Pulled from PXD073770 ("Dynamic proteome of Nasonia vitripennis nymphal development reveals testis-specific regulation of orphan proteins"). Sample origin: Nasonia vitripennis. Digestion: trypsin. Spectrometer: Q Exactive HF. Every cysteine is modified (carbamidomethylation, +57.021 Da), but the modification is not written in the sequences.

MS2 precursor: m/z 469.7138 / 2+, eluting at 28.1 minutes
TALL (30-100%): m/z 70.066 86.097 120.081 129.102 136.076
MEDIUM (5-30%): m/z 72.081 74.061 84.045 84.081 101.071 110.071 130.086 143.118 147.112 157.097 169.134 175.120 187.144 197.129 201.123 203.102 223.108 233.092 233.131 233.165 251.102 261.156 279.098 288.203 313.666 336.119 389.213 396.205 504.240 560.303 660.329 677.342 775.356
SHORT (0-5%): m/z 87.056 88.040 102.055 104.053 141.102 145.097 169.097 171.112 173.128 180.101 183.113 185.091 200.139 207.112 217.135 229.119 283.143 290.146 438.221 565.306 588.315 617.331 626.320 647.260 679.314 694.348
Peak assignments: {"72.081": "V immonium", "88.040": "D immonium", "136.076": "Y immonium", "175.120": "y1", "251.102": "a2", "279.098": "b2", "290.146": "y2", "336.119": "b3", "389.213": "y3", "504.240": "y4", "660.329": "y6", "775.356": "y7"}
Rank 1: YDGVDVDR (secure, 99%)
Modified residues: none; Elemental formula: C39H59N11O16; Calculated mass: 937.4141 Da; Error: -1.1 ppm; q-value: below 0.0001; Protein match: Uncharacterized protein (103316482, A0A7M7H6D6); Location: 26-33; Precursor neutral mass: 937.413 Da; Order not fixed by the main ion series: none